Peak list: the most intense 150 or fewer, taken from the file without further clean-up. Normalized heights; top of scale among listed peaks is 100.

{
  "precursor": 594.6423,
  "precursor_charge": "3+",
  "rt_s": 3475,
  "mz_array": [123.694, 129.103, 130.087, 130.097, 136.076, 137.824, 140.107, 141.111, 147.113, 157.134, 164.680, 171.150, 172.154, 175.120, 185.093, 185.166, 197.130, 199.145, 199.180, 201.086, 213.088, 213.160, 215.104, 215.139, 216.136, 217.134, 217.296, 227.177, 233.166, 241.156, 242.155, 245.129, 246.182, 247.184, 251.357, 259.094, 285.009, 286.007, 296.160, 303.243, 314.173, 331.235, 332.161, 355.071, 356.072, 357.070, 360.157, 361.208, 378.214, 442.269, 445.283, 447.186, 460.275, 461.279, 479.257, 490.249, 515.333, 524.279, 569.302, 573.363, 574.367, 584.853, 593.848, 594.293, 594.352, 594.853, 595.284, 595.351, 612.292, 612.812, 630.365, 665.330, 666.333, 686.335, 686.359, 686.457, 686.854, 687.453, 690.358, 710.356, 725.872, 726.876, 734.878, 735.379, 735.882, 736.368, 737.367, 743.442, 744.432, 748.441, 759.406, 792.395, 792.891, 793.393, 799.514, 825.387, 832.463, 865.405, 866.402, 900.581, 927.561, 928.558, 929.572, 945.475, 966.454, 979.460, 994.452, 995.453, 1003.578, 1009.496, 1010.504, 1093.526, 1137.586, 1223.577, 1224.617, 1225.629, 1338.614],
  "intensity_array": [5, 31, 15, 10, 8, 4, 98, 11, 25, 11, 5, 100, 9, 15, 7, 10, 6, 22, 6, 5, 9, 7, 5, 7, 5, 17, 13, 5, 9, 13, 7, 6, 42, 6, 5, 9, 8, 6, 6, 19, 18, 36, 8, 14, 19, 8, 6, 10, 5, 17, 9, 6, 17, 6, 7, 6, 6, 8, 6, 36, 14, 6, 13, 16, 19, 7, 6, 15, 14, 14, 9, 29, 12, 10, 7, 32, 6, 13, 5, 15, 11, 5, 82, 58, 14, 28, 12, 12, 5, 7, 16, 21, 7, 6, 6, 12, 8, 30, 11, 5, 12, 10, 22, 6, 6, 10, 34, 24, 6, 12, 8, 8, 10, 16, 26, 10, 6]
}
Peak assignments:
| m/z | ion |
|---|---|
| 147.113 | y1 +K |
| 246.182 | y2 +V |
| 361.208 | y3 +D |
| 524.279 | y4 +Y |
| 710.356 | y5 +W |
| 825.387 | y6 +D |
| 1009.496 | y7 +K[Propionyl] |
| 1137.586 | y8 +K |
| 569.302 | y8++ |
| 1224.617 | y9 +S |
| 612.812 | y9++ |
| 686.359 | y10++ +F |
| 734.878 | y11++ +P |
| 792.395 | y12++ +D |
| 199.145 | b2 +VV |
| 314.173 | b3 +D |
| 129.103 | y1-H2O |
| 130.087 | y1-NH3 |
| 725.872 | y11-H2O++ |
| 296.160 | b3-H2O |
| 378.214 | b7-H2O++ |
| 171.150 | a2 |
| 332.161 | int. PFS |
| 360.157 | int. DPF |
| 447.186 | int. DPFS |
| 759.406 | int. PFSKK[Propionyl]D |
| 136.076 | imm(Y) |
| 172.154 | a2 isotope |
| 247.184 | y2 isotope |
| 735.379 | y11++ isotope |
| 735.882 | y11++ 2nd isotope |
| 792.891 | y12++ isotope |
| 793.393 | y12++ 2nd isotope |
| 1010.504 | y7 isotope |
| 1225.629 | y9 isotope |
Rank 1: VVDPFSKK[Propionyl]DWYDVK
Probability correct: 0.85
Mods: propionylation on K8 | Calculated monoisotopic mass: 1780.9036 Da | Backbone bonds with an ion: 12 of 13 | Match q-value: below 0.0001 | From protein: Small ribosomal subunit protein eS1 (RPS3A, P61247) | Protein's organism: Homo sapiens | Residues whose order the peaks leave open: none

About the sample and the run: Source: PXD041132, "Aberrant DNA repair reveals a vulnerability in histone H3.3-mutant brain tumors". This one is from Homo sapiens. Recorded for this sample: strain: U2OS; material: cells (histone gel bands from total extract). Peptides were produced with trypsin as the protease. Run on Q Exactive HF, fragmented with HCD.